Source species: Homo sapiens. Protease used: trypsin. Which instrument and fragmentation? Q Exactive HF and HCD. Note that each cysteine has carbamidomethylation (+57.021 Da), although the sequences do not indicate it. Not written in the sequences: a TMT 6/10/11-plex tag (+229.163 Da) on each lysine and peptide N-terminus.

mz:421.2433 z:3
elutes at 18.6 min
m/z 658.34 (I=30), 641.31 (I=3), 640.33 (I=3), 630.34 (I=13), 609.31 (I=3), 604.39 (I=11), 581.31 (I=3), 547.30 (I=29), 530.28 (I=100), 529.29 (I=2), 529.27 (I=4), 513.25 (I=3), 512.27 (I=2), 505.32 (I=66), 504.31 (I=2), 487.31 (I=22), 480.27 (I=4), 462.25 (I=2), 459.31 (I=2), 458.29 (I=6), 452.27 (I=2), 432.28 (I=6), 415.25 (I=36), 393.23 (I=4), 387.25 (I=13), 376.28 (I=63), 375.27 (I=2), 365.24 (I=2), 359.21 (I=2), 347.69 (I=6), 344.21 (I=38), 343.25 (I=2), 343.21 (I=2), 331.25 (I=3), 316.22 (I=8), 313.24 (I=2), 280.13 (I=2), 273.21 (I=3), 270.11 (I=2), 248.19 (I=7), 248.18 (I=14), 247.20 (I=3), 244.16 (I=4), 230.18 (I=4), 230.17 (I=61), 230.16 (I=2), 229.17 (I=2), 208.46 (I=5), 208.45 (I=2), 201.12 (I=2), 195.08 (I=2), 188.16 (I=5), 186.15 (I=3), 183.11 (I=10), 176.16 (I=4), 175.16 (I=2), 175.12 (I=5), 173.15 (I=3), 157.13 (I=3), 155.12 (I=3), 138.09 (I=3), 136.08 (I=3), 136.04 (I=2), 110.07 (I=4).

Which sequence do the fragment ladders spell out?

The precursor's neutral mass is 1260.708 Da, given m/z 421.2433 and charge 3+.

y ions: C-terminus first, starting mass water plus a proton (19.018):
y1 376.28: +357.26 = K(+229.16)
y2 505.32: +129.04 = E
y3 604.39: +99.07 = V
Whole peptide (MH+) minus the last y ion: 657.33 = a gap, left open

b ions: N-terminus first, starting mass one proton (1.007):
b1 344.21: +343.20 = N with the terminal +229.16
b2 415.25: +71.04 = A
b3 530.28: +115.03 = D
b4 658.34: +128.06 = Q
Delta mass, final b ion to full peptide (MH+ minus water): 585.36 = a gap, left open

The peptide that matches is NADQVEK, with a calculated mass of 1260.708 Da.

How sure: confident
Fragment matches:
y1: 376.28
y2: 505.32
y3: 604.39
b1: 344.21
b2: 415.25
b3: 530.28
b4: 658.34
y2-H2O: 487.31
y2-H2O++: 244.16
b3-H2O: 512.27
b3-NH3: 513.25
b4-H2O: 640.33
b4-NH3: 641.31
a1: 316.22
a2: 387.25
a4: 630.34
intact tag: 230.17